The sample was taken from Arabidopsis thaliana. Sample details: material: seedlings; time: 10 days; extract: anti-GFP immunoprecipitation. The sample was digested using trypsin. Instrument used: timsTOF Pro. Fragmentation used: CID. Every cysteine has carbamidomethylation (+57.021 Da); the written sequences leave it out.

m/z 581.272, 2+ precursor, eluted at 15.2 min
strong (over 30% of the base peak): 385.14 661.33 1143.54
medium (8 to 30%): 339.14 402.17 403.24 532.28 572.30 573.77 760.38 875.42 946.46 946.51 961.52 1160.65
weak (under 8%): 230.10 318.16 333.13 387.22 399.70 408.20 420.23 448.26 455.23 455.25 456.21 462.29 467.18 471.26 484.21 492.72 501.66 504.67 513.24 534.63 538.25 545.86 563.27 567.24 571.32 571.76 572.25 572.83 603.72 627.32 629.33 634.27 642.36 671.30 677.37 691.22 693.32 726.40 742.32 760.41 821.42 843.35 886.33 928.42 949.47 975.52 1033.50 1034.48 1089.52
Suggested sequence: QSADVEEVER (prob. 99%)
Modified residues: none; Chemical formula: C46H76N14O21; Theoretical neutral mass: 1160.5309 Da; Bond coverage: 7 of 9
Marked peaks: 403.24 (y3), 532.28 (y4), 661.33 (y5), 875.42 (y7), 946.46 (y8), 1033.50 (y9), 402.17 (b4), 385.14 (b4-NH3), 484.21 (b5-NH3)